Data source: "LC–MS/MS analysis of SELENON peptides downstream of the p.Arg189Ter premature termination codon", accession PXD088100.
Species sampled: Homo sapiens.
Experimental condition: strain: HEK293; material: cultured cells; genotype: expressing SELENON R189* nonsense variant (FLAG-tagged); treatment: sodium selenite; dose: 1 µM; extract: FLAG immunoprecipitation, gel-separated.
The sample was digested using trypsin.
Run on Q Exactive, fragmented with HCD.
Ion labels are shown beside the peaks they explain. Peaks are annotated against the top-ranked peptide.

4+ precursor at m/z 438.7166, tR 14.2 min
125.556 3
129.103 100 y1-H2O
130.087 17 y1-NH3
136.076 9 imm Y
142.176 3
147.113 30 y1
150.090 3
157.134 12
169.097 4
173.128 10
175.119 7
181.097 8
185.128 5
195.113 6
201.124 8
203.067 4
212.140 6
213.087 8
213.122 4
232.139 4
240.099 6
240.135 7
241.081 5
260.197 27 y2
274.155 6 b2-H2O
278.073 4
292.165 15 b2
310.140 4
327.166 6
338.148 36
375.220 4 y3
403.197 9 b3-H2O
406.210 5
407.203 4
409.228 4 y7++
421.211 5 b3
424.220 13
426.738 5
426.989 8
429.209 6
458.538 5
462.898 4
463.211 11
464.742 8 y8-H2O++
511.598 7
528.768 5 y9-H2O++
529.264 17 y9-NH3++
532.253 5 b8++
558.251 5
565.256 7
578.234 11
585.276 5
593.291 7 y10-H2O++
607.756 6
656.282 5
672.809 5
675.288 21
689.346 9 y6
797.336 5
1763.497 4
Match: KYEQEQEKGQEDLK
Confidence: secure
Mods: none; Formula: C74H118N20O29; Calculated monoisotopic mass: 1750.8374 Da; Error: -0.0 ppm; Intensity explained: 48%; Bond coverage: 7 of 13; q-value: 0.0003; Organism: Homo sapiens; Residues the ladder does not order: K1-Y2, Q4-E7, G9-E11